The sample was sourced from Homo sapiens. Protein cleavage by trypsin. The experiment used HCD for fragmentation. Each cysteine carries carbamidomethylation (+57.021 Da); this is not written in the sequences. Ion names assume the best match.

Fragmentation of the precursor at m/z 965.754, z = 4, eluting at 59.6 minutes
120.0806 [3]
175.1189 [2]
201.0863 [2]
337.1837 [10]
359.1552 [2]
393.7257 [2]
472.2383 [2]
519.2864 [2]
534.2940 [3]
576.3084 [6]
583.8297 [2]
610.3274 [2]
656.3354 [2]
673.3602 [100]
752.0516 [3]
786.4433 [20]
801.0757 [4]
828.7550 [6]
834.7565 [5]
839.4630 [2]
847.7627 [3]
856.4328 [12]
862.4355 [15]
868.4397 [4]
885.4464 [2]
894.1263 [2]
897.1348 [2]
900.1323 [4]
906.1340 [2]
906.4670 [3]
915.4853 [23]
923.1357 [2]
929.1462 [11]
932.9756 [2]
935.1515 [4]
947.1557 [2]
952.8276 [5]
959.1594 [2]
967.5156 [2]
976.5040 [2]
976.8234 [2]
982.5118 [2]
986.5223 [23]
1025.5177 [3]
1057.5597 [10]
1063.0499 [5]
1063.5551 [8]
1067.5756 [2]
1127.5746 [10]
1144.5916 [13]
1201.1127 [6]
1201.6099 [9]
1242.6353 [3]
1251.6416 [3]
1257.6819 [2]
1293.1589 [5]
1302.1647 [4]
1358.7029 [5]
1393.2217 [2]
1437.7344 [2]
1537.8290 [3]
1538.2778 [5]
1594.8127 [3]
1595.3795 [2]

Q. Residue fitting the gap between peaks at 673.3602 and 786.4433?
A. A difference of 113.0831 is observed; it matches leucine or isoleucine (L/I), residue mass 113.0841.

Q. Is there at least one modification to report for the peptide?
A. Negative.

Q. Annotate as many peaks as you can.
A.
120.0806  immonium F
175.1189  y1
201.0863  int(AE)
337.1837  y7^2+
359.1552  int(SAAE)
393.7257  y8^2+
519.2864  y5
534.2940  b9^2+
576.3084  y6
583.8297  b10^2+
610.3274  b5
656.3354  y7-NH3
673.3602  y7
752.0516  b18^3+
786.4433  y8
801.0757  b19^3+
834.7565  b20^3+
839.4630  b7
868.4397  y17^2+
906.1340  b22^3+
906.4670  b22^3+ 13C
915.4853  y9
932.9756  b15^2+
935.1515  b23^3+
982.5118  b25^3+
986.5223  y10
1025.5177  b26^3+
1057.5597  y11
1063.0499  b17^2+
1063.5551  b17^2+ 13C
1067.5756  b9
1127.5746  b18^2+
1144.5916  y12
1201.1127  b19^2+
1201.6099  b19^2+ 13C
1242.6353  b20-H2O^2+
1251.6416  b20^2+
1257.6819  y13
1293.1589  b21-H2O^2+
1302.1647  b21^2+
1437.7344  b24^2+

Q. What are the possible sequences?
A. RPQVETKIDVSYEYRFLEFTTLSAAELPGSSAVR
Posterior probability: 0.99

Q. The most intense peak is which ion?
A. m/z: 673.3602 | Ion: y7 | Description: the last 7 residues (PGSSAVR), charge 1+

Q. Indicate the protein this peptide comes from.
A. Raftlin (RFTN1, Q14699), residues 25 to 58.

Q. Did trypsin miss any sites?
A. Number missed: 2, directly after K7 and R15.